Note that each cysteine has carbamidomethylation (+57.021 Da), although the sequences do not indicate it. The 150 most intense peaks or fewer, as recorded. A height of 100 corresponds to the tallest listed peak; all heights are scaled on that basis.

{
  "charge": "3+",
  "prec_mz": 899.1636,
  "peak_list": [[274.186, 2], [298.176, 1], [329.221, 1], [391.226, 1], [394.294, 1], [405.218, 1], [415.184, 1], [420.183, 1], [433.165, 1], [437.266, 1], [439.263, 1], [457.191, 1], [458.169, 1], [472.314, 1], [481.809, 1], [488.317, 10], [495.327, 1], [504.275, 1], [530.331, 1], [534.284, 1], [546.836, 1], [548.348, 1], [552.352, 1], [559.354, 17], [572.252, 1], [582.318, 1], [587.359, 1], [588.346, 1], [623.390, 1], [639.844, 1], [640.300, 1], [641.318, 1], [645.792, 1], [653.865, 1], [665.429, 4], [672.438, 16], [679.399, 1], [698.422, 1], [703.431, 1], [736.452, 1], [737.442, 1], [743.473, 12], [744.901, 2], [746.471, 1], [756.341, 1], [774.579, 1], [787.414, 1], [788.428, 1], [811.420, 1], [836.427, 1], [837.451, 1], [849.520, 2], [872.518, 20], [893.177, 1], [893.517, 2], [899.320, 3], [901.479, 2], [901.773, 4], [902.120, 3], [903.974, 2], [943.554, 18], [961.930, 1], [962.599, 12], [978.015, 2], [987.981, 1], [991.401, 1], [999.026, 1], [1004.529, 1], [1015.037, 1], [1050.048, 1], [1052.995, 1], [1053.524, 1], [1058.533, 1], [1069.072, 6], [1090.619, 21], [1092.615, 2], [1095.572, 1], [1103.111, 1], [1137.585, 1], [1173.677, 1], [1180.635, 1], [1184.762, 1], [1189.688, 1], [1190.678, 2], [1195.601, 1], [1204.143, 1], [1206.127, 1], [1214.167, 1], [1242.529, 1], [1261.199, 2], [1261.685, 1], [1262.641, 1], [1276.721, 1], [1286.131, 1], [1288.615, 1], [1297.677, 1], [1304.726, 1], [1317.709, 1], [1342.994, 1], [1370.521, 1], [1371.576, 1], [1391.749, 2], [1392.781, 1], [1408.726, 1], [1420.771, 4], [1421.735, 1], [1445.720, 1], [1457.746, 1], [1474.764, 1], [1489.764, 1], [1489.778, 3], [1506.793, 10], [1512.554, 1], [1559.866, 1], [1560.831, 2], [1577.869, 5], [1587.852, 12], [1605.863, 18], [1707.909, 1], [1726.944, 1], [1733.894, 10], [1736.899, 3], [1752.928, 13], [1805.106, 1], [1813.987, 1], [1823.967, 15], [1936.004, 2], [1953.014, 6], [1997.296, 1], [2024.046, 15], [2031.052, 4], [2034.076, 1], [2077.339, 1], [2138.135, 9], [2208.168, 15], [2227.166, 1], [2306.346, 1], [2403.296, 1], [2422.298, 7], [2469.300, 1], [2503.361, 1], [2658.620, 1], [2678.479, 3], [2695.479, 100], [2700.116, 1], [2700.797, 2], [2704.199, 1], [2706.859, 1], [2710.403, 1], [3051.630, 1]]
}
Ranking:
* ILNKPVPSLPNMDSVFAEAIAK(hib)VR [probable]
PTMs: hydroxyisobutyrylation on K22 | Molecular formula: C122H203N31O35S | Monoisotopic mass: 2694.4779 Da | Share of listed intensity explained: 79% | Source protein: Peroxisomal bifunctional enzyme (Ehhadh, Q9DBM2) | Neutral mass: 2694.469 Da | Order not shown by the fragments: N3-K4, P5-V6, P7-S8, N11-M12, V23-R24
Peaks accounted for: 274.186 [y2] | 488.317 [y3] | 559.354 [y4] | 672.438 [y5] | 743.473 [y6] | 872.518 [y7] | 943.554 [y8] | 1090.619 [y9] | 1189.688 [y10] | 1276.721 [y11] | 1391.749 [y12] | 1733.894 [y15] | 2031.052 [y18] | 2227.166 [y20] | 2469.300 [y22] | 665.429 [b6] | 849.520 [b8] | 962.599 [b9] | 481.809 [b9^2] | 530.331 [b10^2] | 1304.726 [b12] | 1506.793 [b14] | 1605.863 [b15] | 1752.928 [b16] | 1823.967 [b17] | 1953.014 [b18] | 2024.046 [b19] | 1069.072 [b20^2] | 2208.168 [b21] | 2422.298 [b22] | 1489.778 [b14-17] | 744.901 [b14-18^2] | 1587.852 [b15-18] | 903.974 [b17-17^2] | 1095.572 [b21-18^2] | 2503.361 [b23-18] | 1577.869 [a15] | 2695.479 [precursor] | 298.176 [int(PSL)] | 439.263 [int(NKPV)] | 458.169 [int(PNMD)]

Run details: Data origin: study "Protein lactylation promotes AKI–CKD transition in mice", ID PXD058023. Source organism: Mus musculus. Sample conditions: material: kidney. The protease used was trypsin. Run on timsTOF Pro. Peaks come from MaxQuant's processed lists, in which most multiply charged fragments are given as 1+.